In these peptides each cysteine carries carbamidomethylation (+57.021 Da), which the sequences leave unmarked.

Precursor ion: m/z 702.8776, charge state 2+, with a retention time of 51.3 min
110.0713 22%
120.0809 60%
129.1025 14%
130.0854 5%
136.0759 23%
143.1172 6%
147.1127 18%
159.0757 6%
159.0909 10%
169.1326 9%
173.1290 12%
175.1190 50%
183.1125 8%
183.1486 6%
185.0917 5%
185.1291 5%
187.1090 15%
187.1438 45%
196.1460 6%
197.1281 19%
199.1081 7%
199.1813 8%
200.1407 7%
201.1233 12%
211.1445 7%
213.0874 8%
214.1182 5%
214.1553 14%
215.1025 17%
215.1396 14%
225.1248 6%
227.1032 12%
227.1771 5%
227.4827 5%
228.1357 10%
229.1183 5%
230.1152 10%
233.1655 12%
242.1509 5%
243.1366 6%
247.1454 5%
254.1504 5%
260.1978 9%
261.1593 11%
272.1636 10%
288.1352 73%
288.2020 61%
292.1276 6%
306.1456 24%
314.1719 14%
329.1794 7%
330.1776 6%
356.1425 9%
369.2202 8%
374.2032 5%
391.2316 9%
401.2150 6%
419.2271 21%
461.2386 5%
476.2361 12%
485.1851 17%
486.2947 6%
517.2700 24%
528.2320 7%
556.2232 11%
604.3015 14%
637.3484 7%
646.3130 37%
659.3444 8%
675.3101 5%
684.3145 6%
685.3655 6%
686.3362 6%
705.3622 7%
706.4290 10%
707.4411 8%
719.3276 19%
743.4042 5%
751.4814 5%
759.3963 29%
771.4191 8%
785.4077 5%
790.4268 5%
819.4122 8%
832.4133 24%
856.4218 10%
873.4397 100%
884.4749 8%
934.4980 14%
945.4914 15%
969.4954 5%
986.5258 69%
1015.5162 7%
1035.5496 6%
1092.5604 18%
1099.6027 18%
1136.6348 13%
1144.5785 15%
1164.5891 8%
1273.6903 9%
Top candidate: GTFLINLEGGDIR
Chance of being right: 99%
Chemical formula: C62H101N17O20 | Error: -0.2 ppm | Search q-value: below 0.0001 | Protein: Isoleucine--tRNA ligase, mitochondrial (IARS2, G3MWG4) | Measured neutral mass: 1403.741 Da
Explained peaks: y8 (873.4397) | b3-H2O (288.1352) | y9 (986.5258) | y2 (288.2020) | immonium F (120.0809) | y1 (175.1190) | y6 (646.3130) | y7 (759.3963) | y5 (517.2700) | b3 (306.1456) | b4 (419.2271) | y10 (1099.6027) | b9 (945.4914) | int. FL-CO (233.1655) | int. DI-CO (201.1233) | int. FL (261.1593) | int. IN (228.1357) | a4 (391.2316) | int. IN-CO (200.1407) | b2 (159.0757) | b4-H2O (401.2150) | int. DI (229.1183) | y9-NH3 (969.4954)

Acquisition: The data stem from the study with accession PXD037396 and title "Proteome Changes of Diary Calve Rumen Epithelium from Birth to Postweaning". Biological source: Bos taurus. Recorded for this sample: strain: Holstein; material: rumen epithelium. Proteolytic enzyme: trypsin. Precursors were fragmented using HCD; instrument: Q Exactive HF.